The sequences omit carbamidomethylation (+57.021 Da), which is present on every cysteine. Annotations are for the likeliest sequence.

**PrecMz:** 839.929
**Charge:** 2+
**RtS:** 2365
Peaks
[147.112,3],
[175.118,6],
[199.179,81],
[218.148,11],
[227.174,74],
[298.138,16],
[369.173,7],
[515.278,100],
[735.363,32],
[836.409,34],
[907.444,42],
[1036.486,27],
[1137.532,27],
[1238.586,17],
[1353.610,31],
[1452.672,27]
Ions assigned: y1 = 147.112, y2 = 218.148, y5 = 515.278, y7 = 735.363, y8 = 836.409, y9 = 907.444, y10 = 1036.486, y11 = 1137.532, y12 = 1238.586, y13 = 1353.610, y14 = 1452.672, b2 = 227.174, a2 = 199.179, int. PAE = 298.138, int. PAEA = 369.173
Candidates, best first: {"LIVDTTEATGYPAEAK": "99%"}
Elemental formula: C74H119N17O27; Backbone bonds with an ion: 11 of 15; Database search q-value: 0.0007; Precursor neutral mass: 1677.843 Da; Order taken from the database: G10-Y11, P12-E14

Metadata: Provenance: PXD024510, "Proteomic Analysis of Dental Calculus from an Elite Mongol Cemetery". Protease used: trypsin. The peptides were measured on Q Exactive.